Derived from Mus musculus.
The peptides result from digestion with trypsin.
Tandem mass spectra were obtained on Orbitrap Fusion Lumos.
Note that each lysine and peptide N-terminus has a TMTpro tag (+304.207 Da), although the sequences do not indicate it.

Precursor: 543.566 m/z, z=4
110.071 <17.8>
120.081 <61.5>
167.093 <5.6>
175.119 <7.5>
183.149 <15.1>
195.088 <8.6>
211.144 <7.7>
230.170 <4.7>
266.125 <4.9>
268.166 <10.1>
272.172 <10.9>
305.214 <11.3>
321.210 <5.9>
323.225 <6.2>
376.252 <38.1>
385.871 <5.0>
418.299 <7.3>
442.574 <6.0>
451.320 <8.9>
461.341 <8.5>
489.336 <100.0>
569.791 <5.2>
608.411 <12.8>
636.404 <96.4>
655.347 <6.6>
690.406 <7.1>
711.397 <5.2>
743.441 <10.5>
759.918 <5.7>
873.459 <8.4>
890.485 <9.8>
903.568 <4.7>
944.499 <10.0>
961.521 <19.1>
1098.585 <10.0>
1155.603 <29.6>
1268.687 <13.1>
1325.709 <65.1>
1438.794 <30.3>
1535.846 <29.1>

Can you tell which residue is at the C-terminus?
That is arginine (R).

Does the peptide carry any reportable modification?
No reportable modification.

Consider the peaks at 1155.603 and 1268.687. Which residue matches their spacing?
The gap is 113.084, which matches leucine or isoleucine (L/I), residue mass 113.084.

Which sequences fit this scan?
ALFPLGLGHAAEYVRPR - 0.99

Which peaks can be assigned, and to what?
175.119  y1+
272.172  y2+
690.406  y5+
890.485  y7+
961.521  y8+
1098.585  y9+
1155.603  y10+
385.871  y10+++
1268.687  y11+
1325.709  y12+
442.574  y12+++
1438.794  y13+
1535.846  y14+
376.252  b1+
489.336  b2+
636.404  b3+
903.568  b6+
873.459  y7-NH3+
944.499  y8-NH3+
569.791  y10-NH3++
759.918  y14-NH3++
461.341  a2+
608.411  a3+
167.093  internal GH-CO
183.149  internal PL-CO
195.088  internal GH
211.144  internal PL
266.125  internal GHA
268.166  internal PLG
110.071  imm(H)
120.081  imm(F)
305.214  intact tag

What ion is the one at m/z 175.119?
At m/z 175.119: y1+, corresponding to the last residue (R), charge 1+.

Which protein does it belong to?
Ubiquinone biosynthesis monooxygenase COQ6, mitochondrial (Coq6, Q8R1S0), residues 352 to 368.

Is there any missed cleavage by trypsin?
There are none.

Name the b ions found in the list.
b1, b2, b3 and b6.